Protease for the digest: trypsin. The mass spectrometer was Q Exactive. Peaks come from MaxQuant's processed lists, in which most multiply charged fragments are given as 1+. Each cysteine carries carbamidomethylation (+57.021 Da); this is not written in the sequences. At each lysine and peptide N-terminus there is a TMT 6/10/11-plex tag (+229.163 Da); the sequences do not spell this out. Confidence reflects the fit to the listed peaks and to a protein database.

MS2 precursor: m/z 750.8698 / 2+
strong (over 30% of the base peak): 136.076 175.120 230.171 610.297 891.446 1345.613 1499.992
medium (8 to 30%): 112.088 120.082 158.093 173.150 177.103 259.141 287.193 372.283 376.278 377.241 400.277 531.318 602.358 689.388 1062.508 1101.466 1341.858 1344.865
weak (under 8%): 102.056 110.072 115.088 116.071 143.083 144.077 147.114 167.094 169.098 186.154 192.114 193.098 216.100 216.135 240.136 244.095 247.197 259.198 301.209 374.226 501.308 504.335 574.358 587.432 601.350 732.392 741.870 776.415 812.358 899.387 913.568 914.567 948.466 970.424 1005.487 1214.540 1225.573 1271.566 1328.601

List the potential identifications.
- GLMASSDGGGYTR | secure, 99%

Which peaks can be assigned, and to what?
175.120,y1
610.297,y6
812.358,y8
899.387,y9
970.424,y10
1101.466,y11
1214.540,y12
287.193,b1
400.277,b2
531.318,b3
602.358,b4
689.388,b5
776.415,b6
891.446,b7
948.466,b8
1005.487,b9
1062.508,b10
1225.573,b11
158.093,y1-NH3
259.141,y2-NH3
259.198,a1
372.283,a2
574.358,a4
741.870,parent-H2O^2
112.088,imm. R-NH3
136.076,imm. Y
230.171,tag ion

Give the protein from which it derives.
AMP nucleosidase (amn, Q0K548), residues 230 to 242.

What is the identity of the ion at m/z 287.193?
It is b1 at m/z 287.193: the first residue (G), charge 1+.

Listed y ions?
y1, y6, y8, y9, y10, y11 and y12.